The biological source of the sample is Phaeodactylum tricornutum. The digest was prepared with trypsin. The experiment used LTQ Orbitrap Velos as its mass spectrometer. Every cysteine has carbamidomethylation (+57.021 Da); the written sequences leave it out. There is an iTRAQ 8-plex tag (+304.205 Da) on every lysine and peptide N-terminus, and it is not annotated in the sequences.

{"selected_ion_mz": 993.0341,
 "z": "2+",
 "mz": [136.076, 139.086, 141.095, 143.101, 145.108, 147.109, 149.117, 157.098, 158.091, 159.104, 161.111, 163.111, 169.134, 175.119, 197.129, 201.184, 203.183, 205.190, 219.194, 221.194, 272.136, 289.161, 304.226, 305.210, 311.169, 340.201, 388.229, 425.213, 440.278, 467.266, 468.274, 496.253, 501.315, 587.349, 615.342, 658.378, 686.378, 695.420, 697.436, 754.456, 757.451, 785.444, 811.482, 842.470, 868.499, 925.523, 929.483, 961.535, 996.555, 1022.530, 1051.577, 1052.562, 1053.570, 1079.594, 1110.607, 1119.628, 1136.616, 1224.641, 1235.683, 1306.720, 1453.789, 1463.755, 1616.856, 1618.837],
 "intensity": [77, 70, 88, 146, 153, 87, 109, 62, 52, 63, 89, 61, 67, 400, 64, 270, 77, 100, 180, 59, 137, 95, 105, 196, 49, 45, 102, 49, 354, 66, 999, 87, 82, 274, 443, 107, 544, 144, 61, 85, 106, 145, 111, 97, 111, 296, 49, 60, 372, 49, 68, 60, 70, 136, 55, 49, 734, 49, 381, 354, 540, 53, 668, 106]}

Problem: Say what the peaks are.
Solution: y1 at 175.119; y2 at 289.161; y3 at 388.229; y4 at 501.315; y6 at 697.436; y7 at 754.456; y8 at 811.482; y9 at 868.499; y10 at 925.523; y11 at 996.555; b1 at 468.274; b2 at 615.342; b3 at 686.378; b4 at 785.444; b5 at 842.470; y1-NH3 at 158.091; y2-NH3 at 272.136; y12-CH4SO at 1079.594; y13-CH4SO at 1136.616; y14-CH4SO at 1235.683; y15-CH4SO at 1306.720; y16-CH4SO at 1453.789; b8-CH4SO at 1053.570; a1 at 440.278; a2 at 587.349; a3 at 658.378; a4 at 757.451; internal VG at 157.098; internal PV-CO at 169.134; internal PV at 197.129; internal GGPV at 311.169; immonium Y at 136.076; intact tag at 305.210

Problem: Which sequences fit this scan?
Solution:
1) YFAVGM(ox)AGGGGPVIVNR 99%